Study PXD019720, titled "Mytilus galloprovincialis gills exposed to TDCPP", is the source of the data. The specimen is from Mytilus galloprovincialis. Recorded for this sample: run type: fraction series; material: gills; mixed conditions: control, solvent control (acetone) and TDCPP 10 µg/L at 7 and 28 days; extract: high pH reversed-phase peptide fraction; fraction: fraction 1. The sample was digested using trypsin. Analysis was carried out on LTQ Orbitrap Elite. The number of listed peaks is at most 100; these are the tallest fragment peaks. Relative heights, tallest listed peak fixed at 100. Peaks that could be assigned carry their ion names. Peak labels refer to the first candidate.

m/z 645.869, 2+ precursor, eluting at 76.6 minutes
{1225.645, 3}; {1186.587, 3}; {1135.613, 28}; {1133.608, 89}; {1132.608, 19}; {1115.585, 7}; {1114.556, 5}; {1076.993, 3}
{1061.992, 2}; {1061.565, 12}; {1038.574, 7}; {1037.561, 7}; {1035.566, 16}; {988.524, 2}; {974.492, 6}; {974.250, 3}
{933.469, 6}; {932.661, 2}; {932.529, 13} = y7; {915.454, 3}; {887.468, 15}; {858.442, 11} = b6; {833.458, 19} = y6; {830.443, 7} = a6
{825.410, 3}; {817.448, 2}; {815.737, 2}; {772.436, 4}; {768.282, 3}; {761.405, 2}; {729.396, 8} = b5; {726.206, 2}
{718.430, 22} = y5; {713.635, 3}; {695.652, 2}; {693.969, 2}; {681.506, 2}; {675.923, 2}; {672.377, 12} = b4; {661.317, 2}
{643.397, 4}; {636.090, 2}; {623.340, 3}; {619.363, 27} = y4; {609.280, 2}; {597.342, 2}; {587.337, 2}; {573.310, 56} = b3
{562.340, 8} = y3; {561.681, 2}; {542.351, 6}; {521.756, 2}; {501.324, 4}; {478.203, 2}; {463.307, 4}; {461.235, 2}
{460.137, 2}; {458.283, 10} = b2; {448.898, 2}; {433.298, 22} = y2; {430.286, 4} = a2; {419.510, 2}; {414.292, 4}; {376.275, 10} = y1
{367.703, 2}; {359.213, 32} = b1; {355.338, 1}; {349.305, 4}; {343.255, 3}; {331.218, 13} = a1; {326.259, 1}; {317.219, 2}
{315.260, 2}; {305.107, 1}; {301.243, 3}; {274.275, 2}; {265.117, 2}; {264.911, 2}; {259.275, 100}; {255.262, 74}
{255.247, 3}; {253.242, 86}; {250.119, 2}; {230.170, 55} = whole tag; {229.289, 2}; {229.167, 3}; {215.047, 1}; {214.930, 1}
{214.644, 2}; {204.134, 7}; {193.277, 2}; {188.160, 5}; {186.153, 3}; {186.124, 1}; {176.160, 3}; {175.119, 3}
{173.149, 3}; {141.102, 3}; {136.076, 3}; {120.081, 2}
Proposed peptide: [TMT6plex]-EVDVGEGK[TMT6plex] (prob. 99%)
Modified residues: a TMT 6/10/11-plex tag on the N-terminus and a TMT 6/10/11-plex tag on K8 | Theoretical neutral mass: 1289.7233 Da | Bonds covered: 7 of 7 | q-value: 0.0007